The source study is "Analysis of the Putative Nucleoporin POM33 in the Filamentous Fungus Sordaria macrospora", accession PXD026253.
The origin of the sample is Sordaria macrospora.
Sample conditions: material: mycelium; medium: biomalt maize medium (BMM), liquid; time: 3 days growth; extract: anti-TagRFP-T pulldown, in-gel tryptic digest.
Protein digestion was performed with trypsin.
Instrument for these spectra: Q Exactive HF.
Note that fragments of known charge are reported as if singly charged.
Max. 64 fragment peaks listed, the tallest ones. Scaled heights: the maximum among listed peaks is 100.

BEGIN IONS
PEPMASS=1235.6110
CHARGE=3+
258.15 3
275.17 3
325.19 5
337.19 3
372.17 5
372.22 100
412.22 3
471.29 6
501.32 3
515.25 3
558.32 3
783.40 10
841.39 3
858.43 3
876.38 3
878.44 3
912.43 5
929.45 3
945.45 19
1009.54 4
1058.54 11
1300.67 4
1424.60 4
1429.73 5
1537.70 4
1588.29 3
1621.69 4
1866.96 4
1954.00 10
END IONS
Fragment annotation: {"y3": 372.22, "y9": 945.45, "y10": 1058.54, "y18": 1954.00, "y4": 471.29, "y13": 1429.73, "int PNL": 325.19, "b9-NH3": 912.43, "y17": 1866.96, "b14": 1537.70, "y12": 1300.67, "b13": 1424.60, "b15-NH3": 1621.69, "y2-NH3": 258.15, "b5": 515.25, "b8-NH3": 841.39, "b8": 858.43, "int ISPN": 412.22, "y5": 558.32, "b9": 929.45, "y2": 275.17}
Hits:
1. NTGEITELAGC[+57.0215]DYLTISPNLLEELLNSDASVPQK - 90%
Mods: carbamidomethylation on C11
Intensity explained: 85%
Observed mass: 3703.811 Da